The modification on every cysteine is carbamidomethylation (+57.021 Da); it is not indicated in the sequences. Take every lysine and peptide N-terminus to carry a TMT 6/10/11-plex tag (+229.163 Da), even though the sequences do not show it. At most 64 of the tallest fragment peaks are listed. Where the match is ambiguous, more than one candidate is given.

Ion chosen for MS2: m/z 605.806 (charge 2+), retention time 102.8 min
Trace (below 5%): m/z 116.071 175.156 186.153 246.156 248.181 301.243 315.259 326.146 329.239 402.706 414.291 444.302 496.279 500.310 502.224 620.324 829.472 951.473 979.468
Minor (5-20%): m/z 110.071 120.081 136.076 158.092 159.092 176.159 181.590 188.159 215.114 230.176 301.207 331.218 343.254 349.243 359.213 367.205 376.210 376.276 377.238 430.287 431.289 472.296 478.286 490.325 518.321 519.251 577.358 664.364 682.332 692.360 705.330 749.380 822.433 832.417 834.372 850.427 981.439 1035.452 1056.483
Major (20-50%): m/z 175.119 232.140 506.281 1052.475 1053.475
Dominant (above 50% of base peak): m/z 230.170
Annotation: y1 = 175.12, y2 = 232.14, y5 = 519.25, y6 = 705.33, y7 = 834.37, b1 = 377.24, b2 = 506.28, b3 = 692.36, b4 = 749.38, b5 = 850.43, b6 = 979.47, y1-NH3 = 158.09, y2-NH3 = 215.11, y5-NH3 = 502.22, b5-H2O = 832.42, a1 = 349.24, a2 = 478.29, a3 = 664.36, a5 = 822.43, a6 = 951.47, Imm-F = 120.08, Imm-W = 159.09, whole tag = 230.17
Possible identities:
1. FEWGTEGR, probability 99%
Modifications: only the fixed ones
Formula: C52[13C]4H80N13[15N]O16
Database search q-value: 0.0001
Order not shown by the fragments: none

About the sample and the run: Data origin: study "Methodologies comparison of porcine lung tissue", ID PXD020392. Organism(s): Sus scrofa domesticus. Experimental condition: material: lung tissue; tmt mix: control and hydrogen sulfide inhalation lung samples; fraction: fraction 4. The protease used was trypsin. The measurements used Orbitrap Fusion Lumos as the mass spectrometer and HCD for fragmentation.